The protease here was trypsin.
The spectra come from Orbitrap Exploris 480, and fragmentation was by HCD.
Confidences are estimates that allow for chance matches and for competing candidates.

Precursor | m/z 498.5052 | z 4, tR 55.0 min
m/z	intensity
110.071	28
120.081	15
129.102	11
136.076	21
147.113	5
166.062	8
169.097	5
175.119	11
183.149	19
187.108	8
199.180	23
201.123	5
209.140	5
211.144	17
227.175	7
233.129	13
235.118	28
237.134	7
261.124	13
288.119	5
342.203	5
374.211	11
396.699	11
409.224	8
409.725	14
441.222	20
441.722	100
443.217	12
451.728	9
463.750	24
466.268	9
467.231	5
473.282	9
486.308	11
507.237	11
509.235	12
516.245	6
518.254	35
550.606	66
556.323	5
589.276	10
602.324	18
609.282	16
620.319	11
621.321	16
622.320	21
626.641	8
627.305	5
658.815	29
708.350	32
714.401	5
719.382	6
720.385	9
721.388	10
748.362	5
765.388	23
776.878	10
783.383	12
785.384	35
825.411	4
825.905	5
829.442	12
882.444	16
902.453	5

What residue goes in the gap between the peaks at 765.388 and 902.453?
The residue matching the gap of 137.065 is histidine (H), residue mass 137.059.

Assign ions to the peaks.
175.119: y1, 374.211: y3, 473.282: y4, 602.324: y5, 765.388: y6, 902.453: y7, 451.728: y7 2+, 516.245: y8 2+, 609.282: y10 2+, 658.815: y11 2+, 708.350: y12 2+, 776.878: y13 2+, 518.254: y13 3+, 825.411: y14 2+, 550.606: y14 3+, 626.641: y16 3+, 227.175: b2, 342.203: b3, 748.362: y6-NH3, 443.217: y7-NH3 2+, 199.180: a2, 209.140: internal HV-CO, 235.118: internal PH, 237.134: internal HV, 110.071: H immonium, 136.076: Y immonium, 825.905: y14 2+ isotope

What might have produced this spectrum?
ILDPHVVGEEHYEVAQR, probability 0.99

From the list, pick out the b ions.
b2 and b3.

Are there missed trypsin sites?
Count: 0.

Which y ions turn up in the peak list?
y1, y3, y4, y5, y6, y7, y8, y10, y11, y12, y13, y14 and y16.